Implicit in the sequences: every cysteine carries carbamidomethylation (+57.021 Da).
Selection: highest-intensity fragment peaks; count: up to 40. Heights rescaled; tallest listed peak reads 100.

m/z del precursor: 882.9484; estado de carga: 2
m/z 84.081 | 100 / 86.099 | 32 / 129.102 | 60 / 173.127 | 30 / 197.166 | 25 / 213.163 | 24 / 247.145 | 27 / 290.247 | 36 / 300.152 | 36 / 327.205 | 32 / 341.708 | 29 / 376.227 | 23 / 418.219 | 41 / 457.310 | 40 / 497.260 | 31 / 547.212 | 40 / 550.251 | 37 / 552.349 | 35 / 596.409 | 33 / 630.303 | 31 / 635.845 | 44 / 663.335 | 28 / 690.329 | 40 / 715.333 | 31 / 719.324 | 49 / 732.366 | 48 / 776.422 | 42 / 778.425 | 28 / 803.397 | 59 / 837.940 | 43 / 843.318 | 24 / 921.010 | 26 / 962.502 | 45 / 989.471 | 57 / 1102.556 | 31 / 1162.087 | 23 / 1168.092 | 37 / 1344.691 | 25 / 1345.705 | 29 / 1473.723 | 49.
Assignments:
K-NH3 immonium	84.081
L/I immonium	86.099
y3	418.219
b4	550.251
b5	663.335
y5-NH3	715.333
y5	732.366
b6	776.422
y6	803.397
b7	962.502
y7	989.471
y8	1102.556
y10	1344.691
y10 13C	1345.705
y11	1473.723
Proposed peptide: KYEELLWAWQGWR
Reliability: very strong
Formula: C86H117N21O20; Precursor mass error: +2.2 ppm; Intensity explained: 44%; Backbone bonds with an ion: 8 of 12; Protein: Angiotensin-converting enzyme (ACE, F6ZSR4); Organism: Equus caballus; Neutral mass: 1763.882 Da

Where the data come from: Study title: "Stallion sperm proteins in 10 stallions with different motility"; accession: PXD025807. The biological source of the sample is Equus caballus. Sample details: material: spermatozoa; method: reversed-phase UHPLC, positive ESI, Q-TOF, auto MS/MS, label-free. Proteins were cut into peptides with trypsin. Fragmentation was carried out by CID.